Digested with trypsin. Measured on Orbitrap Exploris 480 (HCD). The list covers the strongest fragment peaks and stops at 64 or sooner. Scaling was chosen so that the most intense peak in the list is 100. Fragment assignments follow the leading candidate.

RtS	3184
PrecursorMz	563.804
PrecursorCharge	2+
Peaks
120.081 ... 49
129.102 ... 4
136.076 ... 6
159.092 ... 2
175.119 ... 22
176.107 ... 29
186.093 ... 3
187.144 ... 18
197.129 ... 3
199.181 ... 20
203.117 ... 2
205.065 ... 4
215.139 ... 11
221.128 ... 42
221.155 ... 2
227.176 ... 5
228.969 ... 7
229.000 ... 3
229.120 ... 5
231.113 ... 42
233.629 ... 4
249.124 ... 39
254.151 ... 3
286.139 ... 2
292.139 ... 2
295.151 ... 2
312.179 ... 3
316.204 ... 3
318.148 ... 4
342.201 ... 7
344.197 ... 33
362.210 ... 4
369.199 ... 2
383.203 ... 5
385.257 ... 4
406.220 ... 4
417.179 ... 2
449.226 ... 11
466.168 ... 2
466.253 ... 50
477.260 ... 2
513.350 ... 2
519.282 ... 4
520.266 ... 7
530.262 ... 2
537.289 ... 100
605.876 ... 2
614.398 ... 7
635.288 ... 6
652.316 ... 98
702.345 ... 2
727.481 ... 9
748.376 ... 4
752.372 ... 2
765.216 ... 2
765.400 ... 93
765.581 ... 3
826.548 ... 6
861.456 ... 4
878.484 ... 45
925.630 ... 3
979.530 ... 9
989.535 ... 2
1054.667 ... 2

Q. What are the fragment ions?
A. 175.12 is y1, 312.18 is y2, 369.20 is y3, 466.25 is y4, 537.29 is y5, 652.32 is y6, 765.40 is y7, 383.20 is y7++, 878.48 is y8, 979.53 is y9, 249.12 is b2, 362.21 is b3, 295.15 is y2-NH3, 449.23 is y4-NH3, 520.27 is y5-NH3, 635.29 is y6-NH3, 318.15 is y6-NH3++, 748.38 is y7-NH3, 861.46 is y8-NH3, 231.11 is b2-H2O, 344.20 is b3-H2O, 221.13 is a2, 187.14 is internal TI-CO, 197.13 is internal TI-H2O, 199.18 is internal II-CO, 215.14 is internal TI, 227.18 is internal II, 229.12 is internal ID, 292.14 is internal PGH, 342.20 is internal IID, 120.08 is immonium F

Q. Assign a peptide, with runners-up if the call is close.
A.
* FTIIDAPGHR (prob. 99%)